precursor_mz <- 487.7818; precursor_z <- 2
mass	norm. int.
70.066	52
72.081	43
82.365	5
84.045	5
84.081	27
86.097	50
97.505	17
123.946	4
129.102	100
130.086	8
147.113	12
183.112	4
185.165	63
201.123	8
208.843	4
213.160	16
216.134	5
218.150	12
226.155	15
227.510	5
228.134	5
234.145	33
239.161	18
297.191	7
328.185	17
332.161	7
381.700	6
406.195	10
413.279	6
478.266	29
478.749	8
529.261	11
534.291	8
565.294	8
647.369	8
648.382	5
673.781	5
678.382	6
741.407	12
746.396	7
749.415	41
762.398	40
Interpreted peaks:
y1	147.113
y2	234.145
y4	406.195
y5	534.291
y6	647.369
y7	762.398
y7++	381.700
b2	213.160
b3	328.185
b7	741.407
y1-H2O	129.102
y1-NH3	130.086
y2-H2O	216.134
a2	185.165
imm. V	72.081
imm. K-NH3	84.081
imm. L/I	86.097
Putative IDs:
1) VIDLKGDSK, probability 99%
Calculated monoisotopic mass: 973.5444 Da
Precursor mass error: +4.8 ppm
Intensity explained: 61%
Neutral mass: 973.549 Da
Stretches of unproven order: V1-I2, G6-D7

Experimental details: Organisms in this study: Leishmania tarentolae and Trypanosoma cruzi cruzi. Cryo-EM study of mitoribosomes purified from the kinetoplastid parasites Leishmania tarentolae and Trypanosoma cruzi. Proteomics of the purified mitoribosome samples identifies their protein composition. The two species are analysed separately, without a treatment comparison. Proteins were digested with trypsin. The spectra were recorded on Q Exactive.